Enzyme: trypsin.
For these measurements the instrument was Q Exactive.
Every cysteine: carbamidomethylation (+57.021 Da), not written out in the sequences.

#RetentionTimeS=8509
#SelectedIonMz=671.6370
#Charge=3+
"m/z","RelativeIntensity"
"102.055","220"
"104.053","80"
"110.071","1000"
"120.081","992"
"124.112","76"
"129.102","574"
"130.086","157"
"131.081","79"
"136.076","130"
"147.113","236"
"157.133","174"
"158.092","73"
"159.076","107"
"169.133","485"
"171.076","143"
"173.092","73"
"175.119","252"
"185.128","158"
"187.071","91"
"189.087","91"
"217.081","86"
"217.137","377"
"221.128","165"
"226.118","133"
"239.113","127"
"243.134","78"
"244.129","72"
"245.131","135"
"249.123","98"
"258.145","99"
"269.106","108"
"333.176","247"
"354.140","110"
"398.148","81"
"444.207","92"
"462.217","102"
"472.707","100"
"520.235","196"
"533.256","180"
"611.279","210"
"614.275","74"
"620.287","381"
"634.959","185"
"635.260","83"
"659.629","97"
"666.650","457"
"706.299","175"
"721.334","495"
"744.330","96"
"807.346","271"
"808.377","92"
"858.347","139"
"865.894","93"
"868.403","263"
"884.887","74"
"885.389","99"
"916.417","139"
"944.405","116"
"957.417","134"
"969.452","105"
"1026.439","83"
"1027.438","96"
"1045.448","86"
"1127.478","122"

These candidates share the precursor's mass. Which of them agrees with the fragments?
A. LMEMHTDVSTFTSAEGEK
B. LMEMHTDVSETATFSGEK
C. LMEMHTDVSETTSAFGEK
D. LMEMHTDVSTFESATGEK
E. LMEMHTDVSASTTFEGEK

Chosen: A (LMEMHTDVSTFTSAEGEK). Matched fragment ions of the b and y series: 12 for A, 7 for B, 7 for C, 9 for D and 8 for E.

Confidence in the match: firm
Fragment ions: imm(H) (110.071), imm(F) (120.081), y1-18 (129.102), y7 (721.334), y6 (620.287), a2 (217.137), y8 (868.403), y3 (333.176), y1 (147.113), imm(E) (102.055), y10-17^2+ (520.235), y5 (533.256), TF-28 internal (221.128), y1-17 (130.086), ST-18 internal (171.076), b7 (858.347), b2 (245.131), b8 (957.417), HT internal (239.113), b10-18 (1127.478), HTD internal (354.140), MH internal (269.106), SA internal (159.076), y9 (969.452), y4 (462.217), y16^2+ 13C (885.389), y2-18 (258.145), TF internal (249.123), b9-18 13C (1027.438), y4-18 (444.207), EG internal (187.071), ST internal (189.087), TD internal (217.081), b9-18 (1026.439), EMH internal (398.148), imm(M) (104.053), SA-28 internal (131.081), y16^2+ (884.887)